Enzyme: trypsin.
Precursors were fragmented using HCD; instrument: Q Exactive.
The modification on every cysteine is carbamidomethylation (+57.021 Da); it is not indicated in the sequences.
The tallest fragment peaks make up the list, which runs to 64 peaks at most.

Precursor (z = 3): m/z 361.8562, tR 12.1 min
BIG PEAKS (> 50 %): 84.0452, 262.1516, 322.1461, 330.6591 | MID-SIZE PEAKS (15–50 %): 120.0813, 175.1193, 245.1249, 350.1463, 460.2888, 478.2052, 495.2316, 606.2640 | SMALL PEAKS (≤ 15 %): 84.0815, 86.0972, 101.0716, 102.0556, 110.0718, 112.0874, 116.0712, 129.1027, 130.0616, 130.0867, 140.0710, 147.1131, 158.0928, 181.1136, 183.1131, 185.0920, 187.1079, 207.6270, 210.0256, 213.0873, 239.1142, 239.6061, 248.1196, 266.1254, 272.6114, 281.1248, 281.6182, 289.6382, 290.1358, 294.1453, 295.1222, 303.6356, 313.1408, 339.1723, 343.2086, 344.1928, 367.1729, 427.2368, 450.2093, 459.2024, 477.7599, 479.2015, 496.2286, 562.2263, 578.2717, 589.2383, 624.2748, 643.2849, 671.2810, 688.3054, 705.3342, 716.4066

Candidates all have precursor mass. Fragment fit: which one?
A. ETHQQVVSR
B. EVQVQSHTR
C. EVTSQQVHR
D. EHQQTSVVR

A, which is ETHQQVVSR. Matched b and y ions: 8 for A, 2 for B, 2 for C and 4 for D.

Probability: 99%
Ion assignments: y1 at 175.1193; y2 at 262.1516; y3++ at 181.1136; y4 at 460.2888; y6 at 716.4066; y7++ at 427.2368; y8++ at 477.7599; b5 at 624.2748; y1-NH3 at 158.0928; y2-NH3 at 245.1249; y3-H2O at 343.2086; y3-NH3 at 344.1928; b2-H2O at 213.0873; b3-H2O at 350.1463; b4-H2O at 478.2052; b4-H2O++ at 239.6061; b5-H2O at 606.2640; b5-H2O++ at 303.6356; b6-H2O at 705.3342; a1 at 102.0556; internal-VS at 187.1079; internal-TH at 239.1142; internal-HQ at 266.1254; internal-THQ at 367.1729; internal-THQQ at 495.2316; imm(E-H2O) at 84.0452; imm(Q) at 101.0716; imm(H) at 110.0718; imm(R-NH3) at 112.0874